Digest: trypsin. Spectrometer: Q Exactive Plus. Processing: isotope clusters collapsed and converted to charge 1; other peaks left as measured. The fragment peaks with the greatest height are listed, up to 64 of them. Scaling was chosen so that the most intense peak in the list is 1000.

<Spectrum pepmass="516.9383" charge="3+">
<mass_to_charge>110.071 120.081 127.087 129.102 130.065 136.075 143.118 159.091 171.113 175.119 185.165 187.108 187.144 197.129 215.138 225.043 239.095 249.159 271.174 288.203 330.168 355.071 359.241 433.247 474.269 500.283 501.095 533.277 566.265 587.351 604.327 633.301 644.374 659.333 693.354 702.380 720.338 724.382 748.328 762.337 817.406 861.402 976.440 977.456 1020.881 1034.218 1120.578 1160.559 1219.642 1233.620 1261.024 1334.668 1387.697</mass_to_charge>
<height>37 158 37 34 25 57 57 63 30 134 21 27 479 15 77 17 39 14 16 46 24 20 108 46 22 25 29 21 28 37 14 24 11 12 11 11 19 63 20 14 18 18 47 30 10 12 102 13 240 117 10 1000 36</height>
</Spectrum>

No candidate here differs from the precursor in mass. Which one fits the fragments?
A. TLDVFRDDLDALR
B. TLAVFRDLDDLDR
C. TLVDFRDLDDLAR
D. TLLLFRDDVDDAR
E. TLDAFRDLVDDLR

TLDVFRDDLDALR (A). Match counts for b and y ions: 13 for A, 5 for B, 9 for C, 4 for D and 7 for E.

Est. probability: 0.99
Assignments:
120.08	imm F
175.12	y1
187.14	a2
197.13	b2-H2O
215.14	b2
271.17	y2-NH3
288.20	y2
330.17	b3
359.24	y3
474.27	y4
587.35	y5
659.33	y11-NH3²⁺
702.38	y6
724.38	y12²⁺
817.41	y7
1120.58	y9
1219.64	y10
1334.67	y11